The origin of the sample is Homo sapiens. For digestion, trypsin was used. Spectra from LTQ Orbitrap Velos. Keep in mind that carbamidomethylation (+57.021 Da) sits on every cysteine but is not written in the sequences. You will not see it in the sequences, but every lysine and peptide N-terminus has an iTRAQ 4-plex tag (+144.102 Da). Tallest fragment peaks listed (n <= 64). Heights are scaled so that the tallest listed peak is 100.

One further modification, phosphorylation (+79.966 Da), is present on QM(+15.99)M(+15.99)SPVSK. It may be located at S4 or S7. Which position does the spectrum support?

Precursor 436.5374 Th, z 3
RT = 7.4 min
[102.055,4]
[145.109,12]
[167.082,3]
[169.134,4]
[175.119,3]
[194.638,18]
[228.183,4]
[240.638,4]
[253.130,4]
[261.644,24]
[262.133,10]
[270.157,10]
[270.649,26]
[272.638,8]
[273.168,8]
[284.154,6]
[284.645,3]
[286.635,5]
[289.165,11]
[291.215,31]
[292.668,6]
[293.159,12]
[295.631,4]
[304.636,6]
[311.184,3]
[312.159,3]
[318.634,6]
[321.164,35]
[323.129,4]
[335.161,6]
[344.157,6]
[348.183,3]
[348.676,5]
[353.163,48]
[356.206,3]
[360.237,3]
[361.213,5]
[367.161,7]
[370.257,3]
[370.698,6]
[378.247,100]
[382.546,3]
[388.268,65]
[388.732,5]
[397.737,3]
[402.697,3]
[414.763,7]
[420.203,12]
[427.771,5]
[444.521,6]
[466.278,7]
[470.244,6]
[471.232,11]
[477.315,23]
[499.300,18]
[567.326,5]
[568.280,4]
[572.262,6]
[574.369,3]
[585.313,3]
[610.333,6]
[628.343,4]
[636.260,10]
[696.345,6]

When tested against y2 at 378.247, y3 at 477.315 and y4 at 574.369, the placement at S4 holds and the placement at S7 does not. Site assignment: S4 (QM(+15.99)M(+15.99)S(+79.97)PVSK).

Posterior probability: 99%
Peaks accounted for: 291.215: y1, 378.247: y2, 477.315: y3, 574.369: y4, 273.168: b1, 420.203: b2, 360.237: y2-18, 356.206: b2-64, 636.260: b4-98, 145.109: cleaved tag